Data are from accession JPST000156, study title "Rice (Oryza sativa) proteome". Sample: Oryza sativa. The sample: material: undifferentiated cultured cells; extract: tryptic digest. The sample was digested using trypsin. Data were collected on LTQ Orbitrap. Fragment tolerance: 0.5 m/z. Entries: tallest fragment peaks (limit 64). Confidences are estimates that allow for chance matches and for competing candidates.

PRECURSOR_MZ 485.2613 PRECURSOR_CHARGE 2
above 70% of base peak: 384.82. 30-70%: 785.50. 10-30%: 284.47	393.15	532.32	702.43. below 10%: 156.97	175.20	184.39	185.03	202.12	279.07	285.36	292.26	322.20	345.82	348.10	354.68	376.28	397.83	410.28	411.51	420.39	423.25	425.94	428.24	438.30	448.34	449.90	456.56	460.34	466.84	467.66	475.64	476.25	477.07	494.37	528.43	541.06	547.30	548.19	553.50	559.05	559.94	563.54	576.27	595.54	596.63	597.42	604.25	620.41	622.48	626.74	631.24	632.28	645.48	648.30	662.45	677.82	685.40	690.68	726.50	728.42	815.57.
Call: AIYQATFR [0.99]
Calculated mass: 968.5080 Da | Error: +0.1 ppm | Explained intensity: 25% | Measured neutral mass: 968.508 Da
Interpreted peaks:
* 175.20 = y1
* 322.20 = y2
* 393.15 = y6^2
* 423.25 = y3
* 494.37 = y4
* 547.30 = b5
* 604.25 = y5-18
* 622.48 = y5
* 648.30 = b6
* 785.50 = y6